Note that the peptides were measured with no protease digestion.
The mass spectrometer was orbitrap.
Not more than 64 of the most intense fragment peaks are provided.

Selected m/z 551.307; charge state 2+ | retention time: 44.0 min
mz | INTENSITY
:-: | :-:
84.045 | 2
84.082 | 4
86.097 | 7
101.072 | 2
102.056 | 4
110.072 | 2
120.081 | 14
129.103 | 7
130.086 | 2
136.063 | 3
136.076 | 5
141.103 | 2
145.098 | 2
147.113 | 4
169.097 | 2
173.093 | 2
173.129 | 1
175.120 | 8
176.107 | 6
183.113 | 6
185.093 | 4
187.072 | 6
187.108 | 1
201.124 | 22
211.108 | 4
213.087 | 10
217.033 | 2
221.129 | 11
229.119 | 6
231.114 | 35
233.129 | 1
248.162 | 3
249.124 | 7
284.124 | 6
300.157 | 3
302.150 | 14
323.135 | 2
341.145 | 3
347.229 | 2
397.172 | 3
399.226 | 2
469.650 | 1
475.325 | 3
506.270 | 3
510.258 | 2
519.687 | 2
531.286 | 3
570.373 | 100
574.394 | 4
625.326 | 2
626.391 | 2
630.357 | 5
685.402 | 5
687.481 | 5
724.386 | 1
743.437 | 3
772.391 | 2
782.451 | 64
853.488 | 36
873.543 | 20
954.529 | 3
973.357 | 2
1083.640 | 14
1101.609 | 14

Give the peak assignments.
175.120 (y1 +R) | 570.373 (y5) | 685.402 (y6 +D) | 782.451 (y7 +P) | 853.488 (y8 +A) | 954.529 (y9 +T) | 249.124 (b2 +FT) | 231.114 (b2-H2O) | 302.150 (b3-H2O) | 221.129 (a2) | 1101.609 (precursor) | 141.103 (int. AP-CO) | 145.098 (int. TA-CO) | 169.097 (int. AP) | 173.093 (int. TA) | 185.093 (int. PD-CO) | 213.087 (int. PD) | 284.124 (int. APD) | 84.082 (imm. K-NH3) | 86.097 (imm. L/I) | 120.081 (imm. F)

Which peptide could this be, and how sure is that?
FTAPDPGLKR
Estimated probability: 99%
Likely co-fragmented peptide: EVGELVKVTK (2+), giving 147.113 (y1) | 229.119 (b2) | 248.162 (y2) | 347.229 (y3) | 475.325 (y4) | 574.394 (y5) | 687.481 (y6) | 873.543 (y8)